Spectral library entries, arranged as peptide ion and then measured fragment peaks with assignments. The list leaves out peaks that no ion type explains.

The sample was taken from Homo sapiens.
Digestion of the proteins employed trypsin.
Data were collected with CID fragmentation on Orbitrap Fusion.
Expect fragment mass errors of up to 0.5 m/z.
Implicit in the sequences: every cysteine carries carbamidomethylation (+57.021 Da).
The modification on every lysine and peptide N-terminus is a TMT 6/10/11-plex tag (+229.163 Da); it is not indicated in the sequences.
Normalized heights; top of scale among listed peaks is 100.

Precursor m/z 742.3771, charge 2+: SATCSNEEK
289.23	5	a1+
317.20	14	b1+
376.30	34	y1+
388.32	13	b2+
461.24	5	a3+
487.27	6	y2-H2O+
489.24	33	b3+
490.29	5	b3+ 13C
505.31	36	y2+
506.33	6	y2+ 13C
634.47	10	y3+
649.35	15	b4+
650.31	6	b4+ 13C
733.57	100	precursor-H2O++
736.24	5	b5+
835.40	18	y5+
836.31	5	y5+ 13C
850.36	8	b6+
951.45	5	a7+
978.39	5	y6-NH3+
979.45	32	b7+
980.46	8	b7+ 13C
995.50	31	y6+
996.54	13	y6+ 13C
1096.50	19	y7+
1097.45	6	y7+ 13C
1108.48	25	b8+
1109.49	7	b8+ 13C
1167.56	17	y8+
1168.54	8	y8+ 13C
Confidence: 0.99

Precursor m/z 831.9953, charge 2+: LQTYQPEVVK
343.23	9	b1+
376.27	47	y1+
471.29	14	b2+
475.35	16	y2+
572.46	14	b3+
574.40	17	y3+
685.47	8	y4-H2O+
703.46	16	y4+
704.66	5	y4+ 13C
707.51	7	a4+
735.45	25	b4+
800.56	100	y5+
801.60	26	y5+ 13C
822.85	54	precursor-H2O++
863.54	57	b5+
864.52	19	b5+ 13C
928.61	14	y6+
960.48	6	b6+
1089.64	10	b7+
1091.74	8	y7+
1174.62	6	y8-H2O+
1188.69	14	b8+
1189.67	5	b8+ 13C
1192.68	13	y8+
1193.76	4	y8+ 13C
1287.73	27	b9+
1288.72	5	b9+ 13C
1320.85	13	y9+
Confidence: 0.99

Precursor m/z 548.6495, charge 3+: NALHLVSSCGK
333.28	59	b4++
376.24	33	y1+
389.83	100	b5++
433.30	37	y2+
434.30	10	y2+ 13C
439.33	79	b6++
482.92	35	b7++
517.44	45	b8-H2O++
542.65	22	precursor-H2O+++
593.32	21	y3+
594.32	7	y3+ 13C
597.48	16	b9-H2O++
606.47	9	b9++ or y9-H2O++
637.39	7	a4+
665.37	15	b4+
680.43	28	y4+
681.39	6	y4+ 13C
767.51	85	y5+
768.42	22	y5+ 13C
778.48	7	b5+
866.47	22	y6+
Confidence: 0.99

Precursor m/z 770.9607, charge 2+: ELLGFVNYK
331.24	10	a1+
359.14	49	b1+
376.23	35	y1+
444.43	22	a2+
472.26	80	b2+
473.23	18	b2+ 13C
539.47	33	y2+
540.36	6	y2+ 13C
557.43	12	a3+
585.39	70	b3+
586.51	24	b3+ 13C
636.29	6	y3-NH3+
642.46	28	b4+
643.33	11	b4+ 13C
653.40	36	y3+
654.36	12	y3+ 13C
752.43	30	y4+
789.55	42	b5+
790.67	16	b5+ 13C
888.31	39	b6+
889.47	13	b6+ 13C
899.35	19	y5+
900.54	14	y5+ 13C
956.57	100	y6+
957.55	61	y6+ 13C
974.60	7	a7+
1002.66	19	b7+
1003.49	14	b7+ 13C
1069.70	47	y7+
1070.64	32	y7+ 13C
1147.76	8	b8-H2O+
1165.74	9	b8+
1182.78	34	y8+
1183.71	18	y8+ 13C
Confidence: 0.99

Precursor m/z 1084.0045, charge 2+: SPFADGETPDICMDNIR
317.14	8	b1+
385.23	3	y3-NH3+
402.27	23	y3+
403.25	3	y3+ 13C
517.21	3	y4+
561.39	7	b3+
632.40	10	b4+
633.50	3	b4+ 13C
648.44	3	y5+
747.42	100	b5+
748.40	35	b5+ 13C
791.38	3	y6-NH3+
804.38	3	b6+
808.33	17	y6+
809.28	4	y6+ 13C
904.50	3	y7-NH3+
905.46	6	a7+
921.43	66	y7+
922.45	28	y7+ 13C
926.18	9	y16++
933.47	28	b7+
934.50	10	b7+ 13C
1016.55	6	b8-H2O+
1034.53	28	b8+
1035.45	11	b8+ 13C
1075.27	20	precursor-H2O++
1133.54	33	y9+
1134.52	19	y9+ 13C
1228.61	5	b10-H2O+
1234.60	24	y10+
1235.53	12	y10+ 13C
1246.66	51	b10+
1247.67	23	b10+ 13C
1359.70	8	b11+
1360.64	6	b11+ 13C
1420.72	85	y12+
1421.63	63	y12+ 13C
1535.66	5	y13+
1536.68	4	y13+ 13C
1606.68	4	y14+
1607.71	3	y14+ 13C
1765.79	13	b14+
1766.80	13	b14+ 13C
1850.81	13	y16+
1851.80	21	a15+
Confidence: 0.99